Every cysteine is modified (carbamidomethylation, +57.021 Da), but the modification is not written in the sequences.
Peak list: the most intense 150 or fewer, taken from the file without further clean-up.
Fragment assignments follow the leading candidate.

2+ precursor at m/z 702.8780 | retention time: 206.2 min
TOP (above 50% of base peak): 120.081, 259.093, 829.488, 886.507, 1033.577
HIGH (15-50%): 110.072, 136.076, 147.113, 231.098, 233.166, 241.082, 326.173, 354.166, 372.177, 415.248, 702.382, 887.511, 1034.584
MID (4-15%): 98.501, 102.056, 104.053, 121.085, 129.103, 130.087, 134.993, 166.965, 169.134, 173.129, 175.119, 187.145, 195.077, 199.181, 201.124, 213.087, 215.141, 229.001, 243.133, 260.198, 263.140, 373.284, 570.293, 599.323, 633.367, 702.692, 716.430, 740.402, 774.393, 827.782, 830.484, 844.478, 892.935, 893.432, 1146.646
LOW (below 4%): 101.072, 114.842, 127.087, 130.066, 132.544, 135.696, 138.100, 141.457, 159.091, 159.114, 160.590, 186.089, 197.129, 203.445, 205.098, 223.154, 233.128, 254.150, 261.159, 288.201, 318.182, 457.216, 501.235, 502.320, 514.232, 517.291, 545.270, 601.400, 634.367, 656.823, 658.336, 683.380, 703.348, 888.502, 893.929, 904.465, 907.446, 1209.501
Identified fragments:
m/z 147.113: y1 +K
m/z 260.198: y2 +L
m/z 373.284: y3 +I
m/z 502.320: y4 +Q(+0.98)
m/z 633.367: y5 +M
m/z 829.488: y7 +PV
m/z 415.248: y7²⁺
m/z 886.507: y8 +G
m/z 1033.577: y9 +F
m/z 517.291: y9²⁺
m/z 259.093: b2 +EE
m/z 372.177: b3 +I
m/z 129.103: y1-H2O
m/z 130.087: y1-NH3
m/z 241.082: b2-H2O
m/z 354.166: b3-H2O
m/z 501.235: b4-H2O
m/z 102.056: a1
m/z 231.098: a2
m/z 169.134: internal-PV-CO
m/z 197.129: internal-PV
m/z 205.098: internal-FG
m/z 215.141: internal-EI-CO
m/z 233.166: internal-IF-CO
m/z 243.133: internal-EI
m/z 254.150: internal-GPV
m/z 261.159: internal-IF
m/z 318.182: internal-IFG
m/z 457.216: internal-PVMQ(+0.98)
m/z 570.293: internal-PVMQ(+0.98)I
m/z 683.380: internal-PVMQ(+0.98)IL
m/z 104.053: immonium M
m/z 120.081: immonium F
m/z 121.085: immonium F iso1
m/z 634.367: y5 iso1
m/z 830.484: y7 iso1
m/z 887.511: y8 iso1
m/z 1034.584: y9 iso1
What it could be:
1. EEIFGPVMQ(+0.98)ILK 99%
Precursor mass error: +3.1 ppm
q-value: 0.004
Protein's organism: Mus musculus
Neutral mass: 1403.741 Da
Residues whose order the peaks leave open: P6-V7

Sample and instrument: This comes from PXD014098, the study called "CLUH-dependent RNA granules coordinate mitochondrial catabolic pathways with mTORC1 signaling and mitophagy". Sample source (organism): Mus musculus. Sample conditions: material: primary hepatocytes; genotype: liver-specific Cluh knockout. The protease used was trypsin. Setup: Q Exactive, HCD.